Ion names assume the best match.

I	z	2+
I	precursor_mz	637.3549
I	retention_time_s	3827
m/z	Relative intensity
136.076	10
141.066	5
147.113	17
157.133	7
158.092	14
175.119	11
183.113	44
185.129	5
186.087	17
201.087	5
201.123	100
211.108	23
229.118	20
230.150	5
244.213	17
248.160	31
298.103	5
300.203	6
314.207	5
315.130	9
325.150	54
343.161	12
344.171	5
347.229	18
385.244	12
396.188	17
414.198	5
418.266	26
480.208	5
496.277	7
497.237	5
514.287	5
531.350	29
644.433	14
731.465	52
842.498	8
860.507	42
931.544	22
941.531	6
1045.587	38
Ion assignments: 147.11 -> y1 +K, 248.16 -> y2 +T, 347.23 -> y3 +V, 418.27 -> y4 +A, 531.35 -> y5 +L, 644.43 -> y6 +I, 731.47 -> y7 +S, 860.51 -> y8 +E, 931.54 -> y9 +A, 1045.59 -> y10 +N, 229.12 -> b2 +EV, 343.16 -> b3 +N, 414.20 -> b4 +A, 230.15 -> y2-H2O, 314.21 -> y6-NH3^2+, 842.50 -> y8-H2O, 211.11 -> b2-H2O, 325.15 -> b3-H2O, 396.19 -> b4-H2O, 201.12 -> a2, 157.13 -> LA-CO internal, 158.09 -> NA-CO internal, 185.13 -> LA internal, 186.09 -> NA internal, 201.09 -> AE internal, 315.13 -> NAE internal, 385.24 -> SILA internal
Rank 1: EVNAESILAVTK, 0.99
Matched intensity: 82%; Cleavages seen: 10 of 11; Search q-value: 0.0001; Source protein: 60S acidic riboomal protein P1, putative (EHI_042920, C4M660); Location: 23-34; Stretches of unproven order: E1-V2

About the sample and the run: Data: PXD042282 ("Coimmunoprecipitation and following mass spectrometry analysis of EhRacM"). The sample is from Entamoeba histolytica HM-1:IMSS. Sample conditions: strain: HM-1:IMSS; material: trophozoites; genotype: empty vector (pEhEx-HA mock); treatment: DSP crosslinking; medium: BIS medium; extract: anti-HA co-immunoprecipitation eluate. Digest: trypsin. The peptides were measured on Orbitrap Fusion Lumos.